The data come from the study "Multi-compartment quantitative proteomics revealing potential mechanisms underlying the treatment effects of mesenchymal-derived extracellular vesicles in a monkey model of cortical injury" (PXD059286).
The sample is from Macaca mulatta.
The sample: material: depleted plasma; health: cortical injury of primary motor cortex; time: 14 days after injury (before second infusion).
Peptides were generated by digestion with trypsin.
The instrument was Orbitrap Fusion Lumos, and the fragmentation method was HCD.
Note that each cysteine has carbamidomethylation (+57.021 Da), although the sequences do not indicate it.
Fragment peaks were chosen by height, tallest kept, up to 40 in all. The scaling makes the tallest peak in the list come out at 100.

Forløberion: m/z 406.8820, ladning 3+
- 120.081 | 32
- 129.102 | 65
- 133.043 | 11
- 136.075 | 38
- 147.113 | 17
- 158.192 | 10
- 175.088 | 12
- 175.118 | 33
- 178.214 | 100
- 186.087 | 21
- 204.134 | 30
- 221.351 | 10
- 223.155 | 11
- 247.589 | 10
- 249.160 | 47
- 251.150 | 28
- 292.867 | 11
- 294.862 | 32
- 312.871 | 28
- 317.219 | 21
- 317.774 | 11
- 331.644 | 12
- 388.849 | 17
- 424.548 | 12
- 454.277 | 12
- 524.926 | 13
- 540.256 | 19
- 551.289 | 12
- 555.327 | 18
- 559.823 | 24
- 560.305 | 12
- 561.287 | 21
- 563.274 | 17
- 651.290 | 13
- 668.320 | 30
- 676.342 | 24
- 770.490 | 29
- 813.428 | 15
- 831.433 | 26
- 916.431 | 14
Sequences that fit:
1. VCKEFTHLGK, probability 99%
Modified residues: only the fixed ones; Formula: C54H87N15O15S; Precursor mass error: +1.2 ppm; Backbone bonds with an ion: 6 of 9; Observed mass: 1217.624 Da; Order not fixed by the main ion series: V1-K3, E4-F5
Assignments: 129.102 [y1-H2O], 120.081 [F immonium], 204.134 [y2], 831.433 [y7], 317.219 [y3], 555.327 [y5], 147.113 [y1], 813.428 [y7-H2O], 551.289 [y9-H2O²⁺], 454.277 [y4], 133.043 [C(cam) immonium]